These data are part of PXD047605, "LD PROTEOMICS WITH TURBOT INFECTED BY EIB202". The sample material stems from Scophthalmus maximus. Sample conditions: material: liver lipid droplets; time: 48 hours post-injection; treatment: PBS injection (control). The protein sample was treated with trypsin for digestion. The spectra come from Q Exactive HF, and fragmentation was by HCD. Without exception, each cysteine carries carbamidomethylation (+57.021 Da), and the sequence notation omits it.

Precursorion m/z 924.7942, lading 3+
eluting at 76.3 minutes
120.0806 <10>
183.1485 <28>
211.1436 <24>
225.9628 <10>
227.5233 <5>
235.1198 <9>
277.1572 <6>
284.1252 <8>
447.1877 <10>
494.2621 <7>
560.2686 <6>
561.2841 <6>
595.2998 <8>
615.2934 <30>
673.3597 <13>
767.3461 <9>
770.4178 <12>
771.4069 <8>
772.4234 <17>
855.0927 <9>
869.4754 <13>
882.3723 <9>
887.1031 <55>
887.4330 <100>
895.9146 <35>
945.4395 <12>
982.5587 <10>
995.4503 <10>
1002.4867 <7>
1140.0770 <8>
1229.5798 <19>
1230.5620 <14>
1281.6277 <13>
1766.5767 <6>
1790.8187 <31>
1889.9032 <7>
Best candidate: LPPGEYLIVPSTFEPHLN(+0.98)GDFCIR
Match confidence: 90%
Molecular formula: C128H190N30O37S
Monoisotopic mass: 2771.3629 Da
Precursor error: -0.8 ppm
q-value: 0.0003
Neutral mass: 2771.361 Da
Peak labels:
120.0806 <10> "imm(F)"
183.1485 <28> "a2"
211.1436 <24> "b2"
225.9628 <10> "?"
227.5233 <5> "?"
235.1198 <9> "internal PH"
277.1572 <6> "internal YL"
284.1252 <8> "internal PGE"
447.1877 <10> "internal PGEY"
494.2621 <7> "b5"
560.2686 <6> "internal PGEYL"
561.2841 <6> "?"
595.2998 <8> "y4"
615.2934 <30> "y10++"
673.3597 <13> "internal PGEYLI"
767.3461 <9> "y6"
770.4178 <12> "b7"
771.4069 <8> "?"
772.4234 <17> "?"
855.0927 <9> "?"
869.4754 <13> "?"
882.3723 <9> "y7"
887.1031 <55> "y23+++"
887.4330 <100> "y23+++ iso1"
895.9146 <35> "y15++"
945.4395 <12> "y16++"
982.5587 <10> "b9"
995.4503 <10> "y8"
1002.4867 <7> "?"
1140.0770 <8> "y19++"
1229.5798 <19> "y10"
1230.5620 <14> "?"
1281.6277 <13> "y22++"
1766.5767 <6> "?"
1790.8187 <31> "y15"
1889.9032 <7> "y16"